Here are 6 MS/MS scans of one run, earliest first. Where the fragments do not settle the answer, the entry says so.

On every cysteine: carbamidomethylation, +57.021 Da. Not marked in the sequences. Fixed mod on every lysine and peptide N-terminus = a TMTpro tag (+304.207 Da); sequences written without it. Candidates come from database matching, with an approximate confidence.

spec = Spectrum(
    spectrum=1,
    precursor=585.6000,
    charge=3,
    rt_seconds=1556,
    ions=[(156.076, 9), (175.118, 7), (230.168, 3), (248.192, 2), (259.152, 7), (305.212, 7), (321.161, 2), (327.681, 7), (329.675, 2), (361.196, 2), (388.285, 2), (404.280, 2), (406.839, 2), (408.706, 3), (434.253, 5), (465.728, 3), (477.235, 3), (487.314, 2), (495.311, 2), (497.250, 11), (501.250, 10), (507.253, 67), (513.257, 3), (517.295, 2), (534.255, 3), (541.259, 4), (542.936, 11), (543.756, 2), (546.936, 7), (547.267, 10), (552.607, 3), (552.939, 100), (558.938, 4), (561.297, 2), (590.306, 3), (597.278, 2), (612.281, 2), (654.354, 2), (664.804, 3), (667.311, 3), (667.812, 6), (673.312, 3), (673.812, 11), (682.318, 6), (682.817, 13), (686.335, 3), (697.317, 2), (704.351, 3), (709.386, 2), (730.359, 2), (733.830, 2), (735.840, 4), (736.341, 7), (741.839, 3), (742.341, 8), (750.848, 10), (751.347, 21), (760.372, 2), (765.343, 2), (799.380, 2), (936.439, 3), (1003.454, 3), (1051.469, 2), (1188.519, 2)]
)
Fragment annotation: {"156.076": "y1", "654.354": "y4", "327.681": "y4^2+", "477.235": "y7^2+", "534.255": "y8^2+", "434.253": "b1", "936.439": "y7-NH3", "612.281": "y10-H3PO4^2+", "590.306": "b3-H3PO4", "704.351": "b4-H3PO4", "1003.454": "b7-H3PO4", "552.939": "p-H3PO4^3+", "305.212": "whole tag"}
Best hit: ES(+79.97)SNPSDRWRH, probability 60%; alternatively ESS(+79.97)NPSDRWRH, probability 35%
Too few site-determining ions to place the modification firmly.
Organism: Homo sapiens

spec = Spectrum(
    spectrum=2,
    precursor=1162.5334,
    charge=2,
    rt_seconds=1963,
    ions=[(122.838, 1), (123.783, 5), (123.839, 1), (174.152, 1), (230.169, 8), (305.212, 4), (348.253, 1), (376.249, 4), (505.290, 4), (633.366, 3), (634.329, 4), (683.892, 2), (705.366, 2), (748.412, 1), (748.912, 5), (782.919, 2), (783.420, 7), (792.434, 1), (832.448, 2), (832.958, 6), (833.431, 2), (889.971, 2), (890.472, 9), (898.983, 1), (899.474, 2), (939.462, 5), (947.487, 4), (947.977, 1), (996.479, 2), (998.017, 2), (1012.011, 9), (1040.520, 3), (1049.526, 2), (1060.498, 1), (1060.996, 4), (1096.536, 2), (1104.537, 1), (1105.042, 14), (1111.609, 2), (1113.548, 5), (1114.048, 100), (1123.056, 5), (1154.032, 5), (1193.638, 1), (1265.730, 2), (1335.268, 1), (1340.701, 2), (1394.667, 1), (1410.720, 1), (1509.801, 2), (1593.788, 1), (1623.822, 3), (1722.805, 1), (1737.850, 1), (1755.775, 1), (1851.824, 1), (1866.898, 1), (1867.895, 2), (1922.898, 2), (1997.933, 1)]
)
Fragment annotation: {"376.249": "b1", "505.290": "b2", "634.329": "b3", "705.366": "b4", "833.431": "b5", "1265.730": "b6", "683.892": "b7^2+", "748.412": "b8^2+", "1060.498": "b13^2+", "782.919": "b9-H3PO4^2+", "832.448": "b10-H3PO4^2+", "889.971": "b11-H3PO4^2+", "348.253": "a1", "1113.548": "p-H3PO4^2+", "1154.032": "p-NH3^2+", "305.212": "whole tag"}
Best hit: AEEAQKTES(+79.97)VDNEGE, probability 90%
Organism: Homo sapiens

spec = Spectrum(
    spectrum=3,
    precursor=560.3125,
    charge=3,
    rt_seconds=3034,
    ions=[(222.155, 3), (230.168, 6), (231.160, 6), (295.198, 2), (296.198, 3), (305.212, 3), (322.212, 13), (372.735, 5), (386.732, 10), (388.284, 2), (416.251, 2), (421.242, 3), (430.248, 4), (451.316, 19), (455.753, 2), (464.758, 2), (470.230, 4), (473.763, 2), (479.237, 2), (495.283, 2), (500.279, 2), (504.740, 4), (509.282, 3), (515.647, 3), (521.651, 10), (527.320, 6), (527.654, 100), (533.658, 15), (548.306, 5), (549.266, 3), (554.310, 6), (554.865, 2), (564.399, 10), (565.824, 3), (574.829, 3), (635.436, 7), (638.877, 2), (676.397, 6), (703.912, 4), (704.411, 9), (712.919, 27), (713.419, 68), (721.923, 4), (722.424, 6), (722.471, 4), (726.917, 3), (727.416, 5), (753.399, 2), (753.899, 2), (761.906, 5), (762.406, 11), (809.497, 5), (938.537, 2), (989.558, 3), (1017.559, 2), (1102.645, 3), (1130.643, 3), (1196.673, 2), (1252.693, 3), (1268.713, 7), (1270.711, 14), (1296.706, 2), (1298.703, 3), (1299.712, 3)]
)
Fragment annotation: {"451.316": "y1", "564.399": "y2", "635.436": "y3", "722.471": "y4", "809.497": "y5", "938.537": "y6", "231.160": "b1^2+", "479.237": "b5^2+", "322.212": "b3-H3PO4^2+", "386.732": "b4-H3PO4^2+", "430.248": "b5-H3PO4^2+", "470.230": "b5-H2O^2+", "473.763": "b6-H3PO4^2+", "1017.559": "b7-H3PO4", "509.282": "b7-H3PO4^2+", "549.266": "b7-H2O^2+", "1130.643": "b8-H3PO4", "565.824": "b8-H3PO4^2+", "527.654": "p-H3PO4^3+", "554.310": "p-H2O^3+", "305.212": "whole tag"}
Best hit: RLS(+79.97)ESSALK, probability 99%
Organism: Homo sapiens

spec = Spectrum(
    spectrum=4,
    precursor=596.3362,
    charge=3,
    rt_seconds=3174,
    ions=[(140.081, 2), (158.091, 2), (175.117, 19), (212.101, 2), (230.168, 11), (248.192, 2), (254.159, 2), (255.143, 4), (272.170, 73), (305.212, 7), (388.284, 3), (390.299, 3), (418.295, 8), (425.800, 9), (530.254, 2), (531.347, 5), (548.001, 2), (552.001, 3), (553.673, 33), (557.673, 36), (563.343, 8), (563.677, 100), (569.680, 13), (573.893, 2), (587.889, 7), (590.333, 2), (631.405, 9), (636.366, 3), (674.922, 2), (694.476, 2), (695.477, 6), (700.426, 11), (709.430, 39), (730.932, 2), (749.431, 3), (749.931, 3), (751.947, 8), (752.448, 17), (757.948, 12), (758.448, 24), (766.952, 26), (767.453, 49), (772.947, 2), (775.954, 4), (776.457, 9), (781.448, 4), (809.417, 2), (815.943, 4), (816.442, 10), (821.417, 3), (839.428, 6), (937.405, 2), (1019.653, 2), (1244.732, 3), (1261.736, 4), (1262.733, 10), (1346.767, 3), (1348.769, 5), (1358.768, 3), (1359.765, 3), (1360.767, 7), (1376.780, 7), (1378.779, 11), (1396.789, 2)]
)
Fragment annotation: {"175.117": "y1", "272.170": "y2", "937.405": "y8", "418.295": "b1", "425.800": "b2^2+", "531.347": "b4^2+", "587.889": "b5^2+", "631.405": "b6^2+", "674.922": "b7^2+", "158.091": "y1-NH3", "254.159": "y2-H2O", "255.143": "y2-NH3", "839.428": "y8-H3PO4", "636.366": "y9-H3PO4^2+", "709.430": "b8-H3PO4^2+", "390.299": "a1", "563.677": "p-H3PO4^3+", "590.333": "p-H2O^3+", "212.101": "internal PN", "305.212": "whole tag"}
Best hit: IKPNLSSS(+79.97)PR, probability 99%
Organism: Homo sapiens

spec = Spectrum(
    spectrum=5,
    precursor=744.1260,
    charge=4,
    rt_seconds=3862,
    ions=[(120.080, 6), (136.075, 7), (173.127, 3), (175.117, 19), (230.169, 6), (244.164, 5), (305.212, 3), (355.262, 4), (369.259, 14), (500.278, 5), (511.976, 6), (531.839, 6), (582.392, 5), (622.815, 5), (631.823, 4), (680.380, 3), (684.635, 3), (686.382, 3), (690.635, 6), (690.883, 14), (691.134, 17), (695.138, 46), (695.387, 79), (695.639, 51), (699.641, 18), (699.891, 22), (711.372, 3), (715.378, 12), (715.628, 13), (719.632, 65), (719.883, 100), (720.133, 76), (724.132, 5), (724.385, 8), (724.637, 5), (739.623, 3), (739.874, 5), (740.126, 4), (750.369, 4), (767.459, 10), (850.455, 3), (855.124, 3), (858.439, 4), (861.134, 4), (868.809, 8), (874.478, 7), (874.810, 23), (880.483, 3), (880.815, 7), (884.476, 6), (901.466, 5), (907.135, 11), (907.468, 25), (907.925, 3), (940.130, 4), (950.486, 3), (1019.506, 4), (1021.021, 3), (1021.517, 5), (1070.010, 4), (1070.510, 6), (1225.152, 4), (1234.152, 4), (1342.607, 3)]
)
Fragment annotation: {"175.117": "y1", "500.278": "y4", "750.369": "y6", "950.486": "y8", "369.259": "b1^2+", "531.839": "b4^2+", "767.459": "b8^2+", "511.976": "b8^3+", "1019.506": "y9-H3PO4", "1342.607": "y11-H3PO4", "1070.010": "y18-H3PO4^2+", "719.632": "p-H3PO4^4+", "739.623": "p-H2O^4+", "739.874": "p-NH3^4+", "136.075": "immonium Y", "305.212": "whole tag", "719.883": "p-H3PO4^4+ iso1", "720.133": "p-H3PO4^4+ iso2", "740.126": "p-NH3^4+ iso1", "1070.510": "y18-H3PO4^2+ iso1"}
Best hit: KPIDSLRDS(+79.97)RS(+79.97)LSYSPVER, probability 55%; alternatively KPIDS(+79.97)LRDSRS(+79.97)LSYSPVER, probability 15%; alternatively KPIDSLRDS(+79.97)RSLS(+79.97)YSPVER, probability 10%; alternatively KPIDS(+79.97)LRDS(+79.97)RSLSYSPVER, probability 5%
Too few site-determining ions to place the modification firmly.
Organism: Homo sapiens

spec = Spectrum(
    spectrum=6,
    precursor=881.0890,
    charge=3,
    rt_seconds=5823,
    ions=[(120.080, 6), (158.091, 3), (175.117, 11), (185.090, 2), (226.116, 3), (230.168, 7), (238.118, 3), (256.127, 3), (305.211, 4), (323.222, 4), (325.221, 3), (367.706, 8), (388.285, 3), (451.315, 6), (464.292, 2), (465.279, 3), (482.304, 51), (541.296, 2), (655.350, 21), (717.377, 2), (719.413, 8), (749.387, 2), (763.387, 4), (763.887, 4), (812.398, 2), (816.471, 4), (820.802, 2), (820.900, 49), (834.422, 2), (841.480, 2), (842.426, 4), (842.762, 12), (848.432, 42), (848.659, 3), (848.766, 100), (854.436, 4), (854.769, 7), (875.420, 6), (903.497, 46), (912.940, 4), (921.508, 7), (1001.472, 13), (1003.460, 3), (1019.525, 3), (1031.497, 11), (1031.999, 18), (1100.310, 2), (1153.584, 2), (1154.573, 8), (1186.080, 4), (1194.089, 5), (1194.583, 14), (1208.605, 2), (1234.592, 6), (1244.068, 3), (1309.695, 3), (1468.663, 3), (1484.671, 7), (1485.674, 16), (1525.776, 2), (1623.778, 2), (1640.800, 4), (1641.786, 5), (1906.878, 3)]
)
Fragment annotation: {"175.117": "y1", "482.304": "y4", "1001.472": "y9", "367.706": "b4^2+", "541.296": "b7^2+", "1309.695": "b9", "655.350": "b9^2+", "1525.776": "b11", "763.387": "b11^2+", "1640.800": "b12", "820.900": "b12^2+", "912.940": "b14^2+", "158.091": "y1-NH3", "464.292": "y4-H2O", "465.279": "y4-NH3", "719.413": "y7-H3PO4", "903.497": "y9-H3PO4", "1234.592": "y12-H3PO4", "717.377": "b4-NH3", "1623.778": "b12-NH3", "1031.497": "b17-H3PO4^2+", "848.432": "p-H3PO4^3+", "875.420": "p-NH3^3+", "185.090": "internal PS", "238.118": "internal SPA-H2O", "256.127": "internal SPA", "120.080": "immonium F", "305.211": "whole tag", "763.887": "b11^2+ iso1", "848.766": "p-H3PO4^3+ iso1", "1031.999": "b17-H3PO4^2+ iso1"}
Best hit: TGRDLFSLDSEDPSPAS(+79.97)PPLR, probability 90%
Organism: Homo sapiens

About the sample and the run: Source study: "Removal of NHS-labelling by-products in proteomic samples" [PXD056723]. The study covers Homo sapiens and Bos taurus. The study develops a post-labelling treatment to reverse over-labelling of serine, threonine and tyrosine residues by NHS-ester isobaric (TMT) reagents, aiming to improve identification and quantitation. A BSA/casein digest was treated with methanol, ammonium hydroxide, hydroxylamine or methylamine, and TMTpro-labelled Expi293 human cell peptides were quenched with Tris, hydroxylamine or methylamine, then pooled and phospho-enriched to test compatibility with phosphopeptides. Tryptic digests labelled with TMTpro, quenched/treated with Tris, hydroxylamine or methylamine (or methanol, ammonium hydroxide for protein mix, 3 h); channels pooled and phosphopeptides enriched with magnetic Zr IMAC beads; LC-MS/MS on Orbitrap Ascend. Sample conditions: strain: Expi293; material: cell line tryptic peptides; treatment: pooled quench conditions; extract: phosphopeptide enriched (Zr IMAC); pooled channels: Tris, hydroxylamine, methylamine quench. The enzyme used for digestion was trypsin. Tandem mass spectra were obtained on Orbitrap Ascend by means of HCD fragmentation.